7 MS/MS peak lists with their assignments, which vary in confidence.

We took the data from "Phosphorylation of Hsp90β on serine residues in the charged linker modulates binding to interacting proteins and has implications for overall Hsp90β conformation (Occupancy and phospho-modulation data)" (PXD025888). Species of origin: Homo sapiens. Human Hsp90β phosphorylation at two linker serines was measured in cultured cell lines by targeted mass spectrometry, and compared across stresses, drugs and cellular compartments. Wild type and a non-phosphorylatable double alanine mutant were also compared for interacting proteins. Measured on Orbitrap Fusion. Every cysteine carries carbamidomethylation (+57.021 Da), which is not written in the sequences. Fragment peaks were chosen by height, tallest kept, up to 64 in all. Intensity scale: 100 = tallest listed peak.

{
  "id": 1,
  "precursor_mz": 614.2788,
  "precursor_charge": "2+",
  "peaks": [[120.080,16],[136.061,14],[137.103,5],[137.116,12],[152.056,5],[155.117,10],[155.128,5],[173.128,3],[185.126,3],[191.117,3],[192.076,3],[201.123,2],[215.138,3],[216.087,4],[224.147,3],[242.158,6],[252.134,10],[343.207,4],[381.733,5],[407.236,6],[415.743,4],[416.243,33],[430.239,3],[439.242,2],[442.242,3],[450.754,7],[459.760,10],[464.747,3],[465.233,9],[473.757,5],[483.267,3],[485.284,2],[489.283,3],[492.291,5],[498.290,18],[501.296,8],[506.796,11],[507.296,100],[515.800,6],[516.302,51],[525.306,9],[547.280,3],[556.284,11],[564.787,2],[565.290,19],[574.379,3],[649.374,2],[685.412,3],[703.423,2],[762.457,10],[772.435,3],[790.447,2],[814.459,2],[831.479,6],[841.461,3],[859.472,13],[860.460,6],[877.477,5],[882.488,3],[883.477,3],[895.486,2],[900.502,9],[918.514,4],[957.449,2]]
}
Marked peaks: nothing assigned
Leading candidate: no confident match
Neutral mass: 1226.543 Da

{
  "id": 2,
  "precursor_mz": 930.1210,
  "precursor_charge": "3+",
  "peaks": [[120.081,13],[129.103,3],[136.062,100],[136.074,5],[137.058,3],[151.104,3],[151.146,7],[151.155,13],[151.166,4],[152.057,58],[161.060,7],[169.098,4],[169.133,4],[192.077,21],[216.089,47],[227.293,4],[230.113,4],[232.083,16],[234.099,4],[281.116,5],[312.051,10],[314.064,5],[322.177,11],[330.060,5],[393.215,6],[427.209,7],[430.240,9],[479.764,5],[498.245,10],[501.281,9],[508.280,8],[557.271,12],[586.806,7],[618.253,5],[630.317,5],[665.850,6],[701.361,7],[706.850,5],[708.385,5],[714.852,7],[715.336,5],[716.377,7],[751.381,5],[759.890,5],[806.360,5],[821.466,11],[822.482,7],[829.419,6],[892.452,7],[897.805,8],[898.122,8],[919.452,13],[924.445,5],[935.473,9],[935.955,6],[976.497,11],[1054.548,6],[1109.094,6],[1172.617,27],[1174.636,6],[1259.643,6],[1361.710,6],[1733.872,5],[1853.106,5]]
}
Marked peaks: y11 = 1172.617; b8 = 919.452; imm(F) = 120.081; b10²⁺ = 557.271; b8-H3PO4 = 821.466; y9 = 976.497; b5-H3PO4 = 498.245; y18²⁺ = 935.473; y5 = 501.281; y4 = 430.240; b10-H3PO4²⁺ = 508.280; b4-H3PO4 = 427.209; b8-H3PO4 iso1 = 822.482; y11²⁺ = 586.806; b14-H3PO4²⁺ = 716.377; y7 = 701.361; b13²⁺ = 714.852; y12 = 1259.643; b13-H3PO4²⁺ = 665.850; y8 = 829.419; b15-H3PO4²⁺ = 759.890; b7-H3PO4 = 708.385; b9-H3PO4²⁺ = 479.764; y6 = 630.317; precursor-NH3³⁺ = 924.445; b7 = 806.360
Leading candidate: RSNS[Phospho]APLIHGLSDTSPVFQAEAPSAR 60%; or RS[Phospho]NSAPLIHGLSDTSPVFQAEAPSAR 40%
The peaks do not settle the modification site.
Neutral mass: 2787.341 Da

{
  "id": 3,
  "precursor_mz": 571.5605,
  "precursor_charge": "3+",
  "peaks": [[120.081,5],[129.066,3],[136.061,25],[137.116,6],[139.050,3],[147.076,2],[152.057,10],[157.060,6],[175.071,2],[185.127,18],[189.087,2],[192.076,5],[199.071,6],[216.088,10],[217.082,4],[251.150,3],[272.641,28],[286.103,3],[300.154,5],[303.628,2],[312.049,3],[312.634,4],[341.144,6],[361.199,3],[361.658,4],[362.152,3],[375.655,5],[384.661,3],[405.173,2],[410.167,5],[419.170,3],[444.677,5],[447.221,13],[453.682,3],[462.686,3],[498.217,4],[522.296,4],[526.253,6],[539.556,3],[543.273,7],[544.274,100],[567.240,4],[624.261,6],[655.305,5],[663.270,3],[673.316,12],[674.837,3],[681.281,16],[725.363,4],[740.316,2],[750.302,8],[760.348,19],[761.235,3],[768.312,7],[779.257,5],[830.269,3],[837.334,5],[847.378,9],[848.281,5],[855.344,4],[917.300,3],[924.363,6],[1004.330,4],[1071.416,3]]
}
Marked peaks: y4 = 544.274; y4²⁺ = 272.641; y6 = 760.348; y1 = 185.127; b7-H3PO4 = 681.281; y3 = 447.221; y5 = 673.316; y7 = 847.378; b8-H3PO4 = 768.312; SS-H2O internal = 157.060; b6-H3PO4 = 624.261; SE-H2O internal = 199.071; b7-H3PO4²⁺ = 341.144; y2 = 300.154; y5-H2O = 655.305; imm(F) = 120.081; b7 = 779.257; b8-H2O = 848.281; SE internal = 217.082; b9-H3PO4 = 855.344; b4 = 498.217; b5-H3PO4 = 567.240; b6-H3PO4²⁺ = 312.634; b8-H3PO4²⁺ = 384.661; b11-H3PO4 = 1071.416; SS internal = 175.071; SS-CO internal = 147.076; SE-CO internal = 189.087
Leading candidate: ER[Label:13C(6)15N(4)]SDS[Phospho]GGSSSEPFDR[Label:13C(6)15N(4)] 90%; or ER[Label:13C(6)15N(4)]S[Phospho]DSGGSSSEPFDR[Label:13C(6)15N(4)] 10%
The peaks do not settle the modification site.
Bond coverage: 9 of 14; Neutral mass: 1711.660 Da; Order taken from the database: E1-D4, S5-G7

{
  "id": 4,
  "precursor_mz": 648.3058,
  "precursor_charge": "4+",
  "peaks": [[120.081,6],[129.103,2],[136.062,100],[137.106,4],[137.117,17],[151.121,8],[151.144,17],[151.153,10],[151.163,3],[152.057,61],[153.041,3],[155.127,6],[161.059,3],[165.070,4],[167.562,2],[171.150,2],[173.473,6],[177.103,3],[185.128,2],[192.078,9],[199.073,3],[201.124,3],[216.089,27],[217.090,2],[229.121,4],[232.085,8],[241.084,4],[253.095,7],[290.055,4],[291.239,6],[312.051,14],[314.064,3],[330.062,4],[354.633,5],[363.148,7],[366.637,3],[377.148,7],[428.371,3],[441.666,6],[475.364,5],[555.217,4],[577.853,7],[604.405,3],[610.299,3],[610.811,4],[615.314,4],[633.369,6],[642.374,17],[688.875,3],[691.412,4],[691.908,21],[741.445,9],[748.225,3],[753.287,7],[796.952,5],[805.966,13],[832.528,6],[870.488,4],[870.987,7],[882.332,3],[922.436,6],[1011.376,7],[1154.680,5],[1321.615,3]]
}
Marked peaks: y12²⁺ = 691.908; y1-H2O = 137.117; y11²⁺ = 642.374; y14²⁺ = 805.966; y13²⁺ = 741.445; y10²⁺ = 577.853; b2 = 253.095; b7-H3PO4 = 753.287; b9-H3PO4 = 1011.376; b7-H3PO4²⁺ = 377.148; y15²⁺ iso1 = 870.987; y11-H2O²⁺ = 633.369; b8-H3PO4²⁺ = 441.666; y7 = 832.528; y2 = 291.239; y1 = 155.127; y4 = 475.364; y14-H2O²⁺ = 796.952; y10 = 1154.680; y15²⁺ = 870.488; b5 = 555.217; b8-H3PO4 = 882.332; y5 = 604.405
Leading candidate: DHSSQS[Phospho]EEEVVEGEK[Label:13C(6)15N(2)]EVEALK[Label:13C(6)15N(2)]K[Label:13C(6)15N(2)] 70%; or DHS[Phospho]SQSEEEVVEGEK[Label:13C(6)15N(2)]EVEALK[Label:13C(6)15N(2)]K[Label:13C(6)15N(2)] 15%; or DHSS[Phospho]QSEEEVVEGEK[Label:13C(6)15N(2)]EVEALK[Label:13C(6)15N(2)]K[Label:13C(6)15N(2)] 10%
The peaks do not settle the modification site.
Neutral mass: 2589.194 Da

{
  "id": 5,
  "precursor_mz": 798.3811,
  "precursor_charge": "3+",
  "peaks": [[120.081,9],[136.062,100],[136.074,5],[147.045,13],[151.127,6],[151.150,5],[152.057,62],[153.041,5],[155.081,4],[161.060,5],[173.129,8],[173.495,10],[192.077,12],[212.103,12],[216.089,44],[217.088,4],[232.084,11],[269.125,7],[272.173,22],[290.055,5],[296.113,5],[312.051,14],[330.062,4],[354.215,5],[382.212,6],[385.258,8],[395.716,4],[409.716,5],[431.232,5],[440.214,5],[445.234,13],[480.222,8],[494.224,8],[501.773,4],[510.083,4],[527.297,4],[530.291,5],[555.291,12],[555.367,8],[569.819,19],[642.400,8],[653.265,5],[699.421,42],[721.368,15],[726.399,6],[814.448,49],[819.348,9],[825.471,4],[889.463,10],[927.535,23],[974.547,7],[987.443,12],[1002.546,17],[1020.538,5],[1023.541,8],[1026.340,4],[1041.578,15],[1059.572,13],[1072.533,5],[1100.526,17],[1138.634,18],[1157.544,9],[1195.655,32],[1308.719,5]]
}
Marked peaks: y8 = 814.448; y7 = 699.421; y12 = 1195.655; y9 = 927.535; y2 = 272.173; y11²⁺ = 569.819; y11 = 1138.634; b10-H3PO4 = 1100.526; y10 = 1041.578; b9-H3PO4 = 987.443; b5-H3PO4 = 555.291; b7-H3PO4 = 819.348; b11-H3PO4 = 1157.544; y5 = 555.367; b9-H3PO4²⁺ = 494.224; y6 = 642.400; y3 = 385.258; GPN internal = 269.125; LGPN internal = 382.212; b5 = 653.265; PNLD internal = 440.214
Leading candidate: S[Phospho]ISREPS[Phospho]PALGPNLDGSGLLPR 65%; or SIS[Phospho]REPS[Phospho]PALGPNLDGSGLLPR 35%
The peaks do not settle the modification site.
Neutral mass: 2392.121 Da

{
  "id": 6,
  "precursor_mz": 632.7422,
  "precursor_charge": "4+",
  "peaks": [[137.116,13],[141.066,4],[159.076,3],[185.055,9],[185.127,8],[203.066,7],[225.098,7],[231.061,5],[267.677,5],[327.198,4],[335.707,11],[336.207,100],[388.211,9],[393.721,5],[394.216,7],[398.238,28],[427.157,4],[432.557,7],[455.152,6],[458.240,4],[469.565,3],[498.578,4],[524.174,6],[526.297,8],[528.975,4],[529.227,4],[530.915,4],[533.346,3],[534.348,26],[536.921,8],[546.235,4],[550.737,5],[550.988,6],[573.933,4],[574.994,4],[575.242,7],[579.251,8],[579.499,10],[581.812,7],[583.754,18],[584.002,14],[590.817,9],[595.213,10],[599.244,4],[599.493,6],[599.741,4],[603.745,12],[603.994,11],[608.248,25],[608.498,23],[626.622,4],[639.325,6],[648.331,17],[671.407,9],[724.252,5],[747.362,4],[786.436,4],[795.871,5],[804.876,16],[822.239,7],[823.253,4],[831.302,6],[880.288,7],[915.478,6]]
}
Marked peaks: y5²⁺ = 336.207; y3 = 398.238; y4 = 534.348; precursor-H3PO4⁴⁺ = 608.248; precursor-H3PO4⁴⁺ iso1 = 608.498; y10²⁺ = 648.331; y13-H3PO4²⁺ = 804.876; y19⁴⁺ = 603.994; b6-H3PO4 = 595.213; y5 = 671.407; y9²⁺ = 590.817; y8²⁺ = 526.297; y1 = 185.127; SH internal = 225.098; b15-H3PO4²⁺ = 880.288; y9-H2O²⁺ = 581.812; y10³⁺ = 432.557; y9³⁺ = 394.216; a2 = 203.066; b4 = 455.152; y7 = 915.478; b5-H3PO4 = 524.174; y10-H2O²⁺ = 639.325; y6²⁺ = 393.721; b2 = 231.061; y4²⁺ = 267.677; b7-H3PO4 = 724.252; y6 = 786.436; a4 = 427.157; y7²⁺ = 458.240; y12-H3PO4²⁺ = 747.362
Leading candidate: DDSHS[Phospho]AEDS[Phospho]EDEK[Label:13C(6)15N(2)]EDHK[Label:13C(6)15N(2)]NVR[Label:13C(6)15N(4)] 80%; or DDS[Phospho]HSAEDS[Phospho]EDEK[Label:13C(6)15N(2)]EDHK[Label:13C(6)15N(2)]NVR[Label:13C(6)15N(4)] 15%
The peaks do not settle the modification site.
Neutral mass: 2526.940 Da

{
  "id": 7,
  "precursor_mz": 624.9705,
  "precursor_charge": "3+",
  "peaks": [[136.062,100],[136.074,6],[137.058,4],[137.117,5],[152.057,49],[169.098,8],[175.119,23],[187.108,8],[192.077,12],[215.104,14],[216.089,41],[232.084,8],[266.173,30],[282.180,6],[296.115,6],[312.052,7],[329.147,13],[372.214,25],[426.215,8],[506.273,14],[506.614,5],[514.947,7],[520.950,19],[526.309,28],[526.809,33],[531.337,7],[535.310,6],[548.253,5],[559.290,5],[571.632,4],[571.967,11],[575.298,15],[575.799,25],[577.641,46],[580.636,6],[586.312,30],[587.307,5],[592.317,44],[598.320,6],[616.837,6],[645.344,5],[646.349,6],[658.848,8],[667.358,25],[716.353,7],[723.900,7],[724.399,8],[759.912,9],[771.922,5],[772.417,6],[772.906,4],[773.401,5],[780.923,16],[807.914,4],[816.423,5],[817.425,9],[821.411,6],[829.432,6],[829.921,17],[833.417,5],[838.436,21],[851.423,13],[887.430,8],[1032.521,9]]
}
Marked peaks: precursor-H3PO4³⁺ = 592.317; y4²⁺ = 266.173; y6²⁺ = 372.214; y11-H3PO4²⁺ = 667.358; y1 = 175.119; y14-H3PO4²⁺ = 838.436; y13²⁺ = 829.921; y13-H3PO4²⁺ = 780.923; y9-H2O²⁺ = 575.298; b2 = 215.104; b3 = 329.147; b9-H3PO4 = 1032.521; y14²⁺ = 887.430; a2 = 187.108; y12-H3PO4²⁺ iso1 = 724.399; y4 = 531.337; y11²⁺ = 716.353; y12-H3PO4²⁺ = 723.900; y5 = 646.349; y9-H3PO4²⁺ = 535.310; y13-NH3²⁺ = 821.411; y10-H3PO4²⁺ = 616.837; imm(Y) = 136.074; y12²⁺ iso1 = 773.401; y12²⁺ = 772.906
Leading candidate: VDNLTYRTS[Phospho]PDSLRR 85%; or VDNLTYRT[Phospho]SPDSLRR 10%
The peaks do not settle the modification site.
Bond coverage: 8 of 14; Neutral mass: 1871.890 Da; Order taken from the database: T5-S9, S12-R14